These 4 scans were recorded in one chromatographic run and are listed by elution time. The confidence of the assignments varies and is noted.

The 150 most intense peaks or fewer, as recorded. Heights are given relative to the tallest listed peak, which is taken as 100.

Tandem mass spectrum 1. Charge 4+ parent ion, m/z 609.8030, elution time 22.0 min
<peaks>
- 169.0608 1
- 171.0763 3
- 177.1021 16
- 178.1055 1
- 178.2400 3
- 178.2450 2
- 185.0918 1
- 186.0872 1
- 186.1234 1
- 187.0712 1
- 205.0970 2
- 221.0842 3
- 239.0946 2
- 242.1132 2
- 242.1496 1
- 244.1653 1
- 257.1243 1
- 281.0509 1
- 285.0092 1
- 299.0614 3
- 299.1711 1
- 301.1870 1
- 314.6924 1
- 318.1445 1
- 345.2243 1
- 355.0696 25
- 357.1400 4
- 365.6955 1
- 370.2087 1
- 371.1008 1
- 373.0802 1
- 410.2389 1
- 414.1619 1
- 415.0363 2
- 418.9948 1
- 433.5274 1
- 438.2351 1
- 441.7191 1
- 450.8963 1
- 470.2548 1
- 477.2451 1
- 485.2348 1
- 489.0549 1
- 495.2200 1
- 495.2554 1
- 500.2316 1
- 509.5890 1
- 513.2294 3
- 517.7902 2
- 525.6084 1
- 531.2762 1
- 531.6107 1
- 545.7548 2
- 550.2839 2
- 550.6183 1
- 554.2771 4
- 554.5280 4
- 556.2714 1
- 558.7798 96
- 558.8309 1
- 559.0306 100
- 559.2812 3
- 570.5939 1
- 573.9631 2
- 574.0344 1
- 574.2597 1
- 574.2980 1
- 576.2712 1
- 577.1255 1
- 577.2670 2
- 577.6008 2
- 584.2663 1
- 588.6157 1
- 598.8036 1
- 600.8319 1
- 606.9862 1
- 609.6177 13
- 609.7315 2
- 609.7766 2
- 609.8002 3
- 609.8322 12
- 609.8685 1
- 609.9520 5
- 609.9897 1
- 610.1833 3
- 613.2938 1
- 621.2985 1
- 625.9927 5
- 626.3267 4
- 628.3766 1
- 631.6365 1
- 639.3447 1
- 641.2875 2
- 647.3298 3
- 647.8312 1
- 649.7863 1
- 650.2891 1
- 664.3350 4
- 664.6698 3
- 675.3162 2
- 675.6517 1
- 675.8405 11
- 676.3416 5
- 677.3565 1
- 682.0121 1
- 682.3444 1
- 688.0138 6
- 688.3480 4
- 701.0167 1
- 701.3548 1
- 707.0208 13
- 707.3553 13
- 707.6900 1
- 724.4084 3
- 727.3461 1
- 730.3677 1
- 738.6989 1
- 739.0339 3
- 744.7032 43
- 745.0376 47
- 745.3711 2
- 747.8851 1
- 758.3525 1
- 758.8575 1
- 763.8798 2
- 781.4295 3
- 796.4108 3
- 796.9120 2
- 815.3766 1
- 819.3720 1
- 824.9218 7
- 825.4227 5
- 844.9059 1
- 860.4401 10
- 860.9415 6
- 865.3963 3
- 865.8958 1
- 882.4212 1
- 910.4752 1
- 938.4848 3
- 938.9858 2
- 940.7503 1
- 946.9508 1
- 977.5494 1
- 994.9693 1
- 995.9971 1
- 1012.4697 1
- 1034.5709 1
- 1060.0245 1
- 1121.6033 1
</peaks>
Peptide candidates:
1. GFP[Oxidation]GADGVAGP[Oxidation]KGPAGERGSP[Oxidation]GPAGPK (less likely)
2. GFP[Oxidation]GADGVAGP[Oxidation]KGPAGERGSPGPAGP[Oxidation]K (less likely)
These differ only in where the modification sits.
Peak annotations for the first candidate: 177.1021 (a2); 178.1055 (a2 13C); 205.0970 (b2); 242.1132 (internal P[Oxidation]GA); 244.1653 (y2); 299.1711 (internal GP[Oxidation]K); 301.1870 (y3); 318.1445 (b3); 357.1400 (internal P[Oxidation]GAD); 370.2087 (internal AGP[Oxidation]K); 414.1619 (internal P[Oxidation]GADG); 450.8963 (y15^3+); 470.2548 (y10^2+); 513.2294 (internal P[Oxidation]GADGV); 531.2762 (y17^3+); 531.6107 (y17^3+ 13C); 550.2839 (y18^3+); 550.6183 (y18^3+ 13C); 554.2771 (y12-18^2+); 558.7798 (y25^4+); 559.0306 (y25^4+ 13C); 559.2812 (y25^4+ 13C2); 573.9631 (y19^3+); 574.2980 (y19^3+ 13C); 598.8036 (y13^2+); 606.9862 (y20^3+); 609.8002 (parent^4+); 625.9927 (y21^3+); 626.3267 (y21^3+ 13C); 639.3447 (y7); 647.3298 (y14^2+); 647.8312 (y14^2+ 13C); 664.3350 (y22^3+); 664.6698 (y22^3+ 13C); 675.8405 (y15^2+); 676.3416 (y15^2+ 13C); 688.0138 (y23^3+); 688.3480 (y23^3+ 13C); 707.0208 (y24^3+); 707.3553 (y24^3+ 13C); 707.6900 (y24^3+ 13C2); 744.7032 (y25^3+); 745.0376 (y25^3+ 13C); 745.3711 (y25^3+ 13C2); 796.4108 (y17^2+); 796.9120 (y17^2+ 13C); 824.9218 (y18^2+); 825.4227 (y18^2+ 13C); 860.4401 (y19^2+); 860.9415 (y19^2+ 13C); 938.4848 (y21^2+); 938.9858 (y21^2+ 13C); 946.9508 (b21-18^2+); 995.9971 (y22^2+); 1060.0245 (y24^2+)

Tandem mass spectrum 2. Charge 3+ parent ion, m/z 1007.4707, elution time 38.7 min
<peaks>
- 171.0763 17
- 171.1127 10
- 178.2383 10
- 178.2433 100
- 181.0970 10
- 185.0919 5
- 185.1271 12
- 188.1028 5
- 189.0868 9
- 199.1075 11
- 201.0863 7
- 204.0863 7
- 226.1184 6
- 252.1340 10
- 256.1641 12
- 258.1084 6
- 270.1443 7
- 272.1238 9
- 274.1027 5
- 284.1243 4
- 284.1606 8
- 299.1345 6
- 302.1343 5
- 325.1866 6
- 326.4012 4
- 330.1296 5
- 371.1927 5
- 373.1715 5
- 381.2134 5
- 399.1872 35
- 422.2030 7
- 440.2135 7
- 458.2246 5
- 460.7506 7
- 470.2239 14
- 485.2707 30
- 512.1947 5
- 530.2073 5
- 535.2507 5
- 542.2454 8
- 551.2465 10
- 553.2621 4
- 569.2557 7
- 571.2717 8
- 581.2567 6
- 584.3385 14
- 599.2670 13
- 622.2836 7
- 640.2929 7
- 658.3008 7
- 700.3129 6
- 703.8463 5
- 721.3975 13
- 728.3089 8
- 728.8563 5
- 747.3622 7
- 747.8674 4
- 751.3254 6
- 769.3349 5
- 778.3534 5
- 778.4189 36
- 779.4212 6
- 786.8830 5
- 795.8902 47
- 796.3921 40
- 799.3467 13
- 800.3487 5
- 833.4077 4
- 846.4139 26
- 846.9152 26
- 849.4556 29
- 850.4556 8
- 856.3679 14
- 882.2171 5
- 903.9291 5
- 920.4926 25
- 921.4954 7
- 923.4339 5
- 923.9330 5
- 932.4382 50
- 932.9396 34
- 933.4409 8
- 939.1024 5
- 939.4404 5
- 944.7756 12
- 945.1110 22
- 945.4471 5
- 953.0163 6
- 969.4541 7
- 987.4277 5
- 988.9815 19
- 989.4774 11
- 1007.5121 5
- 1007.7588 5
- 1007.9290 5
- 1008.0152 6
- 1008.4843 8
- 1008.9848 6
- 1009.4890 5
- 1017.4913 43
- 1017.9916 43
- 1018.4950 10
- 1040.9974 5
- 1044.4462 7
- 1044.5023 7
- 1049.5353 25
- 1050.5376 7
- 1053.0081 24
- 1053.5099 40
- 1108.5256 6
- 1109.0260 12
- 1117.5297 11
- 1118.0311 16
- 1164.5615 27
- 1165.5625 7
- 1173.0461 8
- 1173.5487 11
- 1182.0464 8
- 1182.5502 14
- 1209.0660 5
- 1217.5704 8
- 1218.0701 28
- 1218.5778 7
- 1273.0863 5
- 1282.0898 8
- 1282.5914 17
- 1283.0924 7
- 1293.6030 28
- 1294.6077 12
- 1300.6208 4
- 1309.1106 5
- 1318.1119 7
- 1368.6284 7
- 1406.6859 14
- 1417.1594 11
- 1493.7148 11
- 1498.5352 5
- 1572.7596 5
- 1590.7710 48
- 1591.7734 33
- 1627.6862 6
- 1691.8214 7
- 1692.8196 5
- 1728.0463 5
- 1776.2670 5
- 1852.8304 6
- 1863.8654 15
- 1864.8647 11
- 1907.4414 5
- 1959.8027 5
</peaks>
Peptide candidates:
1. STPTAEAEEAGIGDTPSLEDEAAGHVTQAR[Label:13C(6)15N(4)] (almost certain)
Peak annotations: 171.0763 (b2-18); 171.1127 (internal GI); 181.0970 (internal TP-18); 185.0919 (internal PS); 185.1271 (y1); 189.0868 (b2); 199.1075 (internal TP); 201.0863 (internal AE); 252.1340 (internal PTA-18); 256.1641 (y2); 258.1084 (internal EAG); 270.1443 (internal PTA); 272.1238 (internal AEA); 274.1027 (internal GDT); 284.1243 (internal TAE-18); 284.1606 (y5-17^2+); 302.1343 (internal TAE); 330.1296 (internal EAE); 371.1927 (internal TPTA); 373.1715 (internal TAEA); 399.1872 (internal PTAE); 440.2135 (b5-18); 458.2246 (b5); 460.7506 (y9^2+); 470.2239 (internal PTAEA); 485.2707 (y4); 542.2454 (internal PSLED); 569.2557 (b6-18); 584.3385 (y5); 599.2670 (internal PTAEAE); 640.2929 (b7-18); 658.3008 (b7); 703.8463 (y13^2+); 721.3975 (y6); 747.3622 (y14^2+); 747.8674 (y14^2+ 13C); 769.3349 (b8-18); 778.4189 (y7); 779.4212 (y7 13C); 786.8830 (y15-18^2+); 795.8902 (y15^2+); 796.3921 (y15^2+ 13C); 846.4139 (y16^2+); 846.9152 (y16^2+ 13C); 849.4556 (y8); 850.4556 (y8 13C); 903.9291 (y17^2+); 920.4926 (y9); 921.4954 (y9 13C); 923.4339 (y18-18^2+); 923.9330 (y18-18^2+ 13C); 932.4382 (y18^2+); 932.9396 (y18^2+ 13C); 933.4409 (y18^2+ 13C2); 944.7756 (y28^3+); 945.1110 (y28^3+ 13C); 945.4471 (y28^3+ 13C2); 987.4277 (b10); 988.9815 (y19^2+); 989.4774 (y19^2+ 13C); 1017.4913 (y20^2+); 1017.9916 (y20^2+ 13C); 1018.4950 (y20^2+ 13C2); 1044.4462 (b11); 1044.5023 (y21-17^2+); 1049.5353 (y10); 1050.5376 (y10 13C); 1053.0081 (y21^2+); 1053.5099 (y21^2+ 13C); 1108.5256 (y22-18^2+); 1109.0260 (y22-17^2+); 1117.5297 (y22^2+); 1118.0311 (y22^2+ 13C); 1164.5615 (y11); 1165.5625 (y11 13C); 1173.0461 (y23-18^2+); 1173.5487 (y23-18^2+ 13C); 1182.0464 (y23^2+); 1182.5502 (y23^2+ 13C); 1209.0660 (y24-17^2+); 1217.5704 (y24^2+); 1273.0863 (y25-18^2+); 1282.0898 (y25^2+); 1282.5914 (y25^2+ 13C); 1283.0924 (y25^2+ 13C2); 1293.6030 (y12); 1294.6077 (y12 13C); 1406.6859 (y13); 1493.7148 (y14); 1572.7596 (y15-18); 1590.7710 (y15); 1591.7734 (y15 13C); 1691.8214 (y16); 1692.8196 (y16 13C); 1863.8654 (y18); 1864.8647 (y18 13C)

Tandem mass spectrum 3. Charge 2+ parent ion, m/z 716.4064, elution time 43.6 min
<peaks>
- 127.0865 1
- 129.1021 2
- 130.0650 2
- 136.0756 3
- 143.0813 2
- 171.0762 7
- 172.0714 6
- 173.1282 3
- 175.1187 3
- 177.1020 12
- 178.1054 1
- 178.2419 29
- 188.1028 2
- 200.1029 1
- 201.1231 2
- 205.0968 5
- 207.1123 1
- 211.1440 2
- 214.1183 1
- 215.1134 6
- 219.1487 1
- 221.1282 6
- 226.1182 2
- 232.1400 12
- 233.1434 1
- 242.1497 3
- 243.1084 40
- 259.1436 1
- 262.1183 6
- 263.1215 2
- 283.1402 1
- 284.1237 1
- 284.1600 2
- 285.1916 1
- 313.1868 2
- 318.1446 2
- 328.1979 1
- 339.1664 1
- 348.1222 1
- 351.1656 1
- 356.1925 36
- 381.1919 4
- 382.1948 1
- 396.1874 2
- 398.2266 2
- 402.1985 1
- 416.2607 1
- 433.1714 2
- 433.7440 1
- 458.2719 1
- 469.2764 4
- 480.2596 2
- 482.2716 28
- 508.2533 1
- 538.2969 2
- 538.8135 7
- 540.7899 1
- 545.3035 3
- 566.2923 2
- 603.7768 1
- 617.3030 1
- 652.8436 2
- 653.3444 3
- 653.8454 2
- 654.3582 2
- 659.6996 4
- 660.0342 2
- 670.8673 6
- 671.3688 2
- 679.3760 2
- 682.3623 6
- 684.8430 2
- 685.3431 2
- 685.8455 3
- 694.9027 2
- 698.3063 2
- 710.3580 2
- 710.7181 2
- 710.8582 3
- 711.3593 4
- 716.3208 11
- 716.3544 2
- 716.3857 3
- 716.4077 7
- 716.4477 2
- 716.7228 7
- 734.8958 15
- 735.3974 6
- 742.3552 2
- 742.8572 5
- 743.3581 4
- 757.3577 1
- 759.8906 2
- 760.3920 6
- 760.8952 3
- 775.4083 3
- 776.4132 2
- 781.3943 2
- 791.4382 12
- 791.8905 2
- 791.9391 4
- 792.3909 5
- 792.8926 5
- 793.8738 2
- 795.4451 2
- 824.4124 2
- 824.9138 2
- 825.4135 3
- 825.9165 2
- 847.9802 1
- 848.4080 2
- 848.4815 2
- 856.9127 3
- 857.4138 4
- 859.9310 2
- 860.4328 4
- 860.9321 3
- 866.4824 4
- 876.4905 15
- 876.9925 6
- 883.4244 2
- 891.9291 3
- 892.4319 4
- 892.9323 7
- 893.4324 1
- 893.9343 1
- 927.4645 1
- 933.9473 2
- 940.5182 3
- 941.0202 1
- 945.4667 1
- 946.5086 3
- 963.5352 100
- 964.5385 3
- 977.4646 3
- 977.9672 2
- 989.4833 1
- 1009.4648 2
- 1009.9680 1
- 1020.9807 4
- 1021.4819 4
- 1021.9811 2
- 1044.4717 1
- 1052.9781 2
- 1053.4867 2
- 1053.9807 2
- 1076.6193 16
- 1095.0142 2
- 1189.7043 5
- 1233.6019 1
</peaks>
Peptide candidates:
1. [Carbamyl]-AGALLPAIHEQLR (highly likely)
Peak annotations: 172.0714 (b2); 175.1187 (y1); 211.1440 (internal LP); 215.1134 (a3); 242.1497 (internal QL); 243.1084 (b3); 328.1979 (a4); 356.1925 (b4); 398.2266 (y6^2+); 416.2607 (y3); 433.7440 (y7^2+); 469.2764 (b5); 482.2716 (y8^2+); 508.2533 (internal IHEQ); 538.8135 (y9^2+); 545.3035 (y4); 682.3623 (y5); 716.4077 (parent^2+); 795.4451 (y6); 866.4824 (y7); 946.5086 (y8-17); 963.5352 (y8); 964.5385 (y8 13C); 1076.6193 (y9); 1189.7043 (y10)

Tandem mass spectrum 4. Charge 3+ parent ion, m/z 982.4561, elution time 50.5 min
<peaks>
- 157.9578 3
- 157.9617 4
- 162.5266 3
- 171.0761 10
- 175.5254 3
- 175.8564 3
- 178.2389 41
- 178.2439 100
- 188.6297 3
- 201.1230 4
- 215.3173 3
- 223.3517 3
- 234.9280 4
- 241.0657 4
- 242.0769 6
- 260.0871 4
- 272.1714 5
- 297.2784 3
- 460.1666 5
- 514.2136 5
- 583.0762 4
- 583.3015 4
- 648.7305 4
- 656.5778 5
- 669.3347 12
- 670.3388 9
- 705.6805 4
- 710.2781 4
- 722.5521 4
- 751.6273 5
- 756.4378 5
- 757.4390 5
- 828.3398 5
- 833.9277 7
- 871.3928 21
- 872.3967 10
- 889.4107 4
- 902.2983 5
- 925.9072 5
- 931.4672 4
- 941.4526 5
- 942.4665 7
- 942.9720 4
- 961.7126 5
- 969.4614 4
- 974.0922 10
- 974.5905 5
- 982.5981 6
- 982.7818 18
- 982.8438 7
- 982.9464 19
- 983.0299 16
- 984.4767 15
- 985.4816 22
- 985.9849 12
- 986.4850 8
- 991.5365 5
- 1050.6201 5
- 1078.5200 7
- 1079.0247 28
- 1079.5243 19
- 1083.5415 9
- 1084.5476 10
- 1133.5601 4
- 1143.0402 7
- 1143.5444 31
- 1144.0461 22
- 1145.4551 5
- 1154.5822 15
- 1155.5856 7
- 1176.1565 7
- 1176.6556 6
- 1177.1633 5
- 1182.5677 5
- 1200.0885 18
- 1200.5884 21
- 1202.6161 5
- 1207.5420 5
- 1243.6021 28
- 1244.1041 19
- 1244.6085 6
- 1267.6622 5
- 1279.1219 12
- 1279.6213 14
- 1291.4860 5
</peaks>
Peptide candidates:
1. DGSEASLEWSSERQ[Deamidated]DIAVISDSYFPR (less likely)
Peak annotations: 242.0769 (b3-18); 260.0871 (b3); 272.1714 (y2); 460.1666 (b5); 669.3347 (y5); 670.3388 (y5 13C); 871.3928 (y7); 872.3967 (y7 13C); 942.4665 (y16^2+); 942.9720 (y16^2+ 13C); 984.4767 (y8); 1079.0247 (y18^2+); 1079.5243 (y18^2+ 13C); 1083.5415 (y9); 1084.5476 (y9 13C); 1143.5444 (y19^2+); 1144.0461 (y19^2+ 13C); 1154.5822 (y10); 1155.5856 (y10 13C); 1200.0885 (y20^2+); 1200.5884 (y20^2+ 13C); 1243.6021 (y21^2+); 1244.1041 (y21^2+ 13C); 1244.6085 (y21^2+ 13C2); 1267.6622 (y11); 1279.1219 (y22^2+); 1279.6213 (y22^2+ 13C)

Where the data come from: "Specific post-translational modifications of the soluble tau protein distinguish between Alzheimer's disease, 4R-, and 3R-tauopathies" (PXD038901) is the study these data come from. Sample species: Homo sapiens. Conditions of this sample: material: post mortem brain cortex. Peptides were produced with trypsin as the protease. Precursors were fragmented using HCD; instrument: Orbitrap Fusion Lumos.